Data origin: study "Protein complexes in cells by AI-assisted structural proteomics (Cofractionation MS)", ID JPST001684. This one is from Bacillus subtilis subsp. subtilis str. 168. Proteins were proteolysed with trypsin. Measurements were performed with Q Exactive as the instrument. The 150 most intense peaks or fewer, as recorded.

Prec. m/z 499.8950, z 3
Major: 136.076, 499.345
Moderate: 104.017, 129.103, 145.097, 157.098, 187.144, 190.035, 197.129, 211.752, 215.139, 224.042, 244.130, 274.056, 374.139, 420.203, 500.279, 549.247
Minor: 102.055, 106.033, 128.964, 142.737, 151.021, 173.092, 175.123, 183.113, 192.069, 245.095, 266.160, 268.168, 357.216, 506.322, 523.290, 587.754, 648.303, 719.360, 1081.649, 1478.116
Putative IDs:
1. ELPM[Oxidation]EYAVEMNR (confidence 0.90)
Formula: C63H100N16O22S2
Calculated mass: 1496.6640 Da
Error: -0.5 ppm
Bonds covered: 4 of 11
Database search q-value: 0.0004
From protein: Iron-sulfur cluster assembly protein SufB (sufB, O32162)
Protein's organism: Bacillus subtilis
Measured neutral mass: 1496.663 Da
Order not shown by the fragments: E1-Y6, M10-R12
What each peak is:
m/z 102.06: a1
m/z 136.08: imm. Y
m/z 215.14: a2
m/z 374.14: internal PM[Oxidation]E
m/z 420.20: y3
m/z 549.25: y4
m/z 648.30: y5
m/z 719.36: y6